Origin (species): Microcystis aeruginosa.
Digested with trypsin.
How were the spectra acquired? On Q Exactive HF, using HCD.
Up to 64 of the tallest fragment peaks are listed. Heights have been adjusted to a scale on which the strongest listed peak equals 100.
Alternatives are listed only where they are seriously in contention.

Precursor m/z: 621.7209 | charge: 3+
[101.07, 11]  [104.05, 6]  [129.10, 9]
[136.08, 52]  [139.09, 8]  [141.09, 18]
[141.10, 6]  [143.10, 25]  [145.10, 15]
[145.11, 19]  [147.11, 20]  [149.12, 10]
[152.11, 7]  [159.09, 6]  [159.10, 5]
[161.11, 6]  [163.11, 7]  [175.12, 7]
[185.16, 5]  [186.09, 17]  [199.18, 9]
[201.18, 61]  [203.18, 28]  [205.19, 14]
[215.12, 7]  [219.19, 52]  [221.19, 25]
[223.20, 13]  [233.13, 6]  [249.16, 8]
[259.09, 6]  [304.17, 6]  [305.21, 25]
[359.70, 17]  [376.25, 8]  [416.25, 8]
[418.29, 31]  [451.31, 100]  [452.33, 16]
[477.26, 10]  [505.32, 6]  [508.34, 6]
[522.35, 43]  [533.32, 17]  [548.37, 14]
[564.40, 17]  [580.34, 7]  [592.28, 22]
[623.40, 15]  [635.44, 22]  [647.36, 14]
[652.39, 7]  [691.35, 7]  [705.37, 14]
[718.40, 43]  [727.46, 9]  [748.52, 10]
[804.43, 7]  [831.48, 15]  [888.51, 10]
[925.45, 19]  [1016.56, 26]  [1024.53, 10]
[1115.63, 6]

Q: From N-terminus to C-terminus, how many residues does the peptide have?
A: It has 12 residues.

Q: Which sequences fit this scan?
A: [+304.2054]-IN[+0.9840]NALGQVLLAK[+304.2054]
Confidence: firm
Other possibilities: -

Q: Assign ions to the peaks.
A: 101.07 is Q immonium; 305.21 is whole tag; 418.29 is b1; 451.31 is y1; 505.32 is a2; 522.35 is y2; 533.32 is b2; 635.44 is y3; 647.36 is b3; 718.40 is b4; 748.52 is y4; 831.48 is b5; 888.51 is b6; 1016.56 is b7; 1115.63 is b8

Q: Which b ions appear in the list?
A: b1, b2, b3, b4, b5, b6, b7 and b8.

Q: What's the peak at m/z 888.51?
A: Ion: b6. m/z: 888.51. Corresponds to the first 6 residues (INNALG), charge 1+.